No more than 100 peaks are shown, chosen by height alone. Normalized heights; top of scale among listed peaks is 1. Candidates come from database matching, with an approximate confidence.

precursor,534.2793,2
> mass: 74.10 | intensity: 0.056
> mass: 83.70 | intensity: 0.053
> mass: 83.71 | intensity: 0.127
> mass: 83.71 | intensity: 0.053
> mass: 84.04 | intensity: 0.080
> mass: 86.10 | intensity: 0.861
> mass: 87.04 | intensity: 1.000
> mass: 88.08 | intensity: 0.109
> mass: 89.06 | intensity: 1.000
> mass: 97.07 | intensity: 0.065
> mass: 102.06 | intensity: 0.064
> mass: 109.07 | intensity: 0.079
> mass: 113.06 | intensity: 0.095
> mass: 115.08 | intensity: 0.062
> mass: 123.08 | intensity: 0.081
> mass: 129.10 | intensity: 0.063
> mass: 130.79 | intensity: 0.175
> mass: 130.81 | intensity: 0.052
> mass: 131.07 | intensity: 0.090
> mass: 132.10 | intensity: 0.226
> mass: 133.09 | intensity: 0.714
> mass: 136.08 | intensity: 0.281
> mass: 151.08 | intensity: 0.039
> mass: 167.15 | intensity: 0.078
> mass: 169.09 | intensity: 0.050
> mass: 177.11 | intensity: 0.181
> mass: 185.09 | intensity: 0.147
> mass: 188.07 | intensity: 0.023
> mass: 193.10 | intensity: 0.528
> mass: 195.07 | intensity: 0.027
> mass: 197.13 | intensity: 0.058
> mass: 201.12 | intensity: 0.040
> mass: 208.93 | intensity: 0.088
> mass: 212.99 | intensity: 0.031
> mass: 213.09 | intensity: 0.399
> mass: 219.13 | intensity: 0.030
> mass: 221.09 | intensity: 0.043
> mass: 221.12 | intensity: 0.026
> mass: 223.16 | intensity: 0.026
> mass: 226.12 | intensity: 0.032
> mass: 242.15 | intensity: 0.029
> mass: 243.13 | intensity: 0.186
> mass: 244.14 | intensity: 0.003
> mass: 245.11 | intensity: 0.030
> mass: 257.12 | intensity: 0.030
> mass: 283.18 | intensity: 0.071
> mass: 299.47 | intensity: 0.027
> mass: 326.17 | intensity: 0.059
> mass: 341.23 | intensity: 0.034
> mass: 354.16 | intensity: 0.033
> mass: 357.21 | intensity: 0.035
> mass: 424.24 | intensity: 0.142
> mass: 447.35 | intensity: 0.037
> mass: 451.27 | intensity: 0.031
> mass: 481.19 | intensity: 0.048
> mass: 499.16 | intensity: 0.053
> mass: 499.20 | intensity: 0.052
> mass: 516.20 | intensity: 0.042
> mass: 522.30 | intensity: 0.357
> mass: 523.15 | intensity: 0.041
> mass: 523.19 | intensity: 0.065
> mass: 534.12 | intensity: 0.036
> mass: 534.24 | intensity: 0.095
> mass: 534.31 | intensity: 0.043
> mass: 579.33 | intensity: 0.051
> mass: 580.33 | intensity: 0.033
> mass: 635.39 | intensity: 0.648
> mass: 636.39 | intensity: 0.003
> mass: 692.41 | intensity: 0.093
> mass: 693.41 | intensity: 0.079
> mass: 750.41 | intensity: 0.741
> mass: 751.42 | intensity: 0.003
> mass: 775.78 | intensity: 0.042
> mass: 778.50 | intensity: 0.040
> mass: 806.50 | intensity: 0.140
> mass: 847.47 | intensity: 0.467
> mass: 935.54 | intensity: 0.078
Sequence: GYPDIARYL 0.99
Modifications: none | Molecular formula: C50H74N12O14 | Theoretical neutral mass: 1066.5447 Da | Precursor mass error: -0.7 ppm | Matched intensity: 39% | Cleavages seen: 6 of 8 | Protein match: Protein phosphatase 1 regulatory subunit 27 (PPP1R27, Q86WC6) | Location: 108-116 | Organism: Homo sapiens | Residues the ladder does not order: G1-Y2, R7-Y8
What each peak is: immonium L/I at 86.10, y1 at 132.10, immonium Y at 136.08, a2 at 193.10, b2 at 221.09, int(PDI) at 326.17, int(IAR) at 341.23, y7++ at 424.24, y3 at 451.27, y4 at 522.30, y5 at 635.39, y5 iso1 at 636.39, y6 at 750.41, y6 iso1 at 751.42, y7 at 847.47

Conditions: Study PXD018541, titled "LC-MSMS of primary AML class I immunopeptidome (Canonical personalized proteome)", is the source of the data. Organism: Homo sapiens. Digestion enzyme: none used. The peptides were measured on Q Exactive HF.